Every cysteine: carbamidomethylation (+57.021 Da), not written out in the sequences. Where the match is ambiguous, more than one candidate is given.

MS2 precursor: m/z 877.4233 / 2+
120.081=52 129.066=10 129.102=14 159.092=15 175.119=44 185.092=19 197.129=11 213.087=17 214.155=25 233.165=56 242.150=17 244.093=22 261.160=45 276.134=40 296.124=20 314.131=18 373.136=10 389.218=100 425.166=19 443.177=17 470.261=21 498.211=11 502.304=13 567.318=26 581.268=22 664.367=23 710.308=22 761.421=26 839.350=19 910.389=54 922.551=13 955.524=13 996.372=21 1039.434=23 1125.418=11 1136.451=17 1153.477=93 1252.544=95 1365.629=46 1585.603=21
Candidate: LFQIVNEAEENYER
Estimated probability: 99%
Modifications: none; Chemical formula: C77H116N20O27; Share of listed intensity explained: 70%; Backbone bonds with an ion: 10 of 13; Observed mass: 1752.832 Da; Stretches of unproven order: L1-F2, N11-E13
Ion assignments:
- immonium F, 120.081
- y1, 175.119
- internal-QI-28, 214.155
- a2, 233.165
- internal-QI, 242.150
- internal-NE, 244.093
- b2, 261.160
- internal-FQ, 276.134
- internal-EEN, 373.136
- b3, 389.218
- b4, 502.304
- y4, 581.268
- y5, 710.308
- y6, 839.350
- y7, 910.389
- y8, 1039.434
- y9-17, 1136.451
- y9, 1153.477
- y10, 1252.544
- y11, 1365.629

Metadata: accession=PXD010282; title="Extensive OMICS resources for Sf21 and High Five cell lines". The study's record names Spodoptera frugiperda and Trichoplusia ni. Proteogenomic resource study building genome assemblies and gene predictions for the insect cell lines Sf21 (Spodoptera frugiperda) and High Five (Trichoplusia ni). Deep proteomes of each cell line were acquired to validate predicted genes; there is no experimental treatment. The sample: strain: Sf21; material: cells; extract: tryptic peptides, high pH reversed-phase prefractionated; method: MaxQuant Andromeda peak list, HCD FTMS. Proteolytic enzyme: trypsin. These are deconvoluted peaks, so an ion of higher charge, the precursor included, can appear at its 1+ m/z.